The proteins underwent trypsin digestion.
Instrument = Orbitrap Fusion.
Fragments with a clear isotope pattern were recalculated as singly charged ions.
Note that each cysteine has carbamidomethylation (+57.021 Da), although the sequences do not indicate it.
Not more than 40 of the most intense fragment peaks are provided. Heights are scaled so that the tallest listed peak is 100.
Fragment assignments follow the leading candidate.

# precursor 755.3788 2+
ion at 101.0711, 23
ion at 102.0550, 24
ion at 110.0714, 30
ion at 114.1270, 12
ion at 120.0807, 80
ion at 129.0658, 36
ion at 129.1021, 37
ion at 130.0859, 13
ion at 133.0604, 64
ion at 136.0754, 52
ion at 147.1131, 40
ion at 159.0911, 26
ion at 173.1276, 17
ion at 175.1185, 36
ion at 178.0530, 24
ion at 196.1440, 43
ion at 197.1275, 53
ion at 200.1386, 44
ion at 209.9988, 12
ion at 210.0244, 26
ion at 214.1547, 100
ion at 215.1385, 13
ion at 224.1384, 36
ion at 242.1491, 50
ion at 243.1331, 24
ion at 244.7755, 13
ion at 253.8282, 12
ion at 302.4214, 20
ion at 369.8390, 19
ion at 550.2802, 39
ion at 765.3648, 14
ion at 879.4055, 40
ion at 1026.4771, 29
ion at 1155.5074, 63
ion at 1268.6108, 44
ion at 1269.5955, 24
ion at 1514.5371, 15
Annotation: y1 +R (175.1185); y4 +PMF (550.2802); y6 +TN (765.3648); y7 +N (879.4055); y8 +F (1026.4771); y9 +E (1155.5074); y10 +I (1268.6108); b2 +QI (242.1491); b2-H2O (224.1384); a1 (101.0711); a2 (214.1547); IE-CO internal (215.1385); IE internal (243.1331); immonium E (102.0550); immonium F (120.0807)
Peptide: QIIEFNTNPMFR
How sure: 99%
PTMs: none
Calculated monoisotopic mass: 1508.7446 Da
Intensity explained: 49%
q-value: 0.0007
Order not fixed by the main ion series: Q1-I2, T7-N8, P9-F11